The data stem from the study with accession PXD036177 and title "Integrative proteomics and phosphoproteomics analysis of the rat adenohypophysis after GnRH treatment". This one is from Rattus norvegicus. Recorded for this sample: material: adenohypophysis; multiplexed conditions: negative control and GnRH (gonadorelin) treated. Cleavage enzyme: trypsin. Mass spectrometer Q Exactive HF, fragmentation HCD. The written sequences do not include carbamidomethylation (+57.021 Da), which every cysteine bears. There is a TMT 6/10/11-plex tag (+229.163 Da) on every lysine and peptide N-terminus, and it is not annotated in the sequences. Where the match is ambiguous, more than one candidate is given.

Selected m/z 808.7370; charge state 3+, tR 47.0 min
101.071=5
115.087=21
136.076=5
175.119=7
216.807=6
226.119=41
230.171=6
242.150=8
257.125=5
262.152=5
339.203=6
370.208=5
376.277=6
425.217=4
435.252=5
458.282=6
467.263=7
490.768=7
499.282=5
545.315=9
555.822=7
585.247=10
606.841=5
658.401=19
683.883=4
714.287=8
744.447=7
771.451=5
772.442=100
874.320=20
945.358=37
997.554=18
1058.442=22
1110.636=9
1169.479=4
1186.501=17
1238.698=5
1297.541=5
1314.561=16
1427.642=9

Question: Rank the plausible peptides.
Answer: LDSLNPQLQQLACECYSR
Estimated confidence: 99%

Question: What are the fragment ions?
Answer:
- Q immonium, 101.071
- Y immonium, 136.076
- y1, 175.119
- PQ internal, 226.119
- intact tag, 230.171
- QL internal, 242.150
- QQ internal, 257.125
- y2, 262.152
- PQL internal, 339.203
- QLQ internal, 370.208
- y3, 425.217
- b2, 458.282
- PQLQ internal, 467.263
- b3, 545.315
- y4, 585.247
- b4, 658.401
- y5, 714.287
- a5, 744.447
- b5, 772.442
- y6, 874.320
- y7, 945.358
- b7, 997.554
- y8, 1058.442
- b8, 1110.636
- y9-NH3, 1169.479
- y9, 1186.501
- b9, 1238.698
- y10-NH3, 1297.541
- y10, 1314.561
- y11, 1427.642

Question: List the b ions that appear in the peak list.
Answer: b2, b3, b4, b5, b7, b8 and b9.